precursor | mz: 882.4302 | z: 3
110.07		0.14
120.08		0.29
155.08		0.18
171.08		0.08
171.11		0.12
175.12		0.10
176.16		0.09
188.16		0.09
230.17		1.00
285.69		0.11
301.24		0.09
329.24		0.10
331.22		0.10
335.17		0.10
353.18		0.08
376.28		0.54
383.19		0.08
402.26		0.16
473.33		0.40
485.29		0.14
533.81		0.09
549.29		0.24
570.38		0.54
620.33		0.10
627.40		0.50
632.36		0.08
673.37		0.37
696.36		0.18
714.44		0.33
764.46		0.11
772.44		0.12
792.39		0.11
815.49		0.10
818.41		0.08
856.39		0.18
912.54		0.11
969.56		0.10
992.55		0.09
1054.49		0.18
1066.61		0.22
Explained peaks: cleaved tag at 230.17 | y1 at 376.28 | y3 at 570.38 | y4 at 627.40 | y2 at 473.33 | y5 at 714.44 | imm. F at 120.08 | b3 at 549.29 | y9 at 1066.61 | b5 at 856.39 | b4 at 696.36 | int. PG at 155.08 | b7-CH4SO at 1054.49 | b2 at 402.26 | b3-CH4SO at 485.29 | b5-CH4SO at 792.39 | y3(2+) at 285.69 | y7 at 912.54 | b1 at 331.22 | y8 at 969.56 | y6 at 815.49 | y9(2+) at 533.81 | int. TPGP at 353.18 | b4-CH4SO at 632.36
Top hit: [+229.1629]-TAM[+15.9949]FC[+57.0215]FDEGSSTPGPTSGPPK[+229.1629]
Est. probability: 99%
Mods: a TMT 6/10/11-plex tag on the N-terminus, oxidation on M3, carbamidomethylation on C5 and a TMT 6/10/11-plex tag on K21 | Chemical formula: C109[13C]8H179N25[15N]2O38S2 | Theoretical neutral mass: 2644.2555 Da | Explained intensity: 76% | Cleavages seen: 14 of 20 | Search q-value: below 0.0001

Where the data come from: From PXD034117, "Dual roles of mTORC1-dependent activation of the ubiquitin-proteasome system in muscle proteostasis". In terms of species, the sample is from Mus musculus. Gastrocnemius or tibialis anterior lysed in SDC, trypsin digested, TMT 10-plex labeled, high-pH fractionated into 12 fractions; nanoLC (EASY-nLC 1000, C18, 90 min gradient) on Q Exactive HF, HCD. Protein cleavage by trypsin. The instrument used was Q Exactive HF.